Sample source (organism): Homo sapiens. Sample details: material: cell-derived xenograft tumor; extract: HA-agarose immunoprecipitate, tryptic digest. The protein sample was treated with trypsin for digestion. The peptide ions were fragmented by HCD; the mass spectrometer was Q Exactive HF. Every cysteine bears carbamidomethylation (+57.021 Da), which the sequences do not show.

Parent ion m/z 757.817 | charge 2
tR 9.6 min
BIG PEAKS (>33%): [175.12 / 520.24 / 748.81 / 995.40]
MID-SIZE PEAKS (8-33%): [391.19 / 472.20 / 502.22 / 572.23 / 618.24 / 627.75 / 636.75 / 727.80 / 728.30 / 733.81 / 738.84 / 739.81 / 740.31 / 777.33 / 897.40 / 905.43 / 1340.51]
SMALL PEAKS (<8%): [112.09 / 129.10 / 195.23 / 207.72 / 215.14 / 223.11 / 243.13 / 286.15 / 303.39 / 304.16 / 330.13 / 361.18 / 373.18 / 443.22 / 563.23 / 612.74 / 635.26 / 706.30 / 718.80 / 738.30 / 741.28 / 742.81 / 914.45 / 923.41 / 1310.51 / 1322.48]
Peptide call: LEEAEKAADESER with a calcium ion in place of two protons (+37.947 Da); the site is not settled, probability 90%
Neutral mass: 1513.619 Da
Identified fragments:
ion	m/z
y1	175.12
y2	304.16
y3	391.19
y4	520.24
y5	635.26
y6	706.30
y7	777.33
y8	905.43
y10++	572.23
y11++	636.75
b2	243.13
b4	443.22
b6	738.30
b9	995.40
b12	1340.51
y2-H2O	286.15
y3-H2O	373.18
y4-H2O	502.22
y5-NH3	618.24
y10-H2O++	563.23
y11-H2O++	627.75
a2	215.14
p-H2O++	748.81
internal EEA	330.13
imm. R-NH3	112.09